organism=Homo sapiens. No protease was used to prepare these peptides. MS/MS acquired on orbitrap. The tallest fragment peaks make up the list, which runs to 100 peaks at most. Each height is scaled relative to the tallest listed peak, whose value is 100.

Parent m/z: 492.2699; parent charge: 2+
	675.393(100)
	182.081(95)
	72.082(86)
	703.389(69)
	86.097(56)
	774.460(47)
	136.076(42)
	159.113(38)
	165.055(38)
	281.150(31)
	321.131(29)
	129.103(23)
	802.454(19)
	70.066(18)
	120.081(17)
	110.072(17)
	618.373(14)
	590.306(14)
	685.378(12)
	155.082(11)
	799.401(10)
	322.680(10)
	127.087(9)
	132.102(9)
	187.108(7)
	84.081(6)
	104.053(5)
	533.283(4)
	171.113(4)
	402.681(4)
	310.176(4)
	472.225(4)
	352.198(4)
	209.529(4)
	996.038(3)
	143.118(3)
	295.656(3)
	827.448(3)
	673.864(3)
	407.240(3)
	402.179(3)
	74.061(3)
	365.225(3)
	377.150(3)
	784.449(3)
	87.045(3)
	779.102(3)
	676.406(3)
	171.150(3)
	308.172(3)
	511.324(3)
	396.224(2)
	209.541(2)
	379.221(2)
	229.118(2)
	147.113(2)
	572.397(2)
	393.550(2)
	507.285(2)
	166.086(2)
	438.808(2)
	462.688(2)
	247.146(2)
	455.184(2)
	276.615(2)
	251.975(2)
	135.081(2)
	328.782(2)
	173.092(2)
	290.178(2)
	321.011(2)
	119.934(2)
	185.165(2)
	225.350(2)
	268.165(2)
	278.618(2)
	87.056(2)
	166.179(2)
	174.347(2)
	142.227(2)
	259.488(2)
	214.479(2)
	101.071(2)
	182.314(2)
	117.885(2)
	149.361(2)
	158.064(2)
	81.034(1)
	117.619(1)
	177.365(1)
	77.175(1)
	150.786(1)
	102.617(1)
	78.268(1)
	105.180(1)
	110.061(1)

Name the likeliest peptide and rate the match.
  GPLQHGIVY | 99%

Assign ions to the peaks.
70.066 is imm(P); 72.082 is imm(V); 86.097 is imm(L/I); 101.071 is imm(Q); 110.072 is imm(H); 127.087 is a2; 136.076 is imm(Y); 143.118 is int. GI-CO; 155.082 is b2; 171.113 is int. GI; 182.081 is y1; 268.165 is b3; 281.150 is y2; 295.656 is b6++; 308.172 is int. HGI; 352.198 is b7++; 396.224 is b4; 407.240 is int. HGIV; 533.283 is b5; 590.306 is b6; 675.393 is a7; 685.378 is b7-H2O; 703.389 is b7; 774.460 is a8; 784.449 is b8-H2O; 802.454 is b8

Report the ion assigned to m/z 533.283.
It is b5 at m/z 533.283: the first 5 residues (GPLQH), charge 1+.

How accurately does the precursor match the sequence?
Computed m/z 492.2691, giving +1.7 ppm error.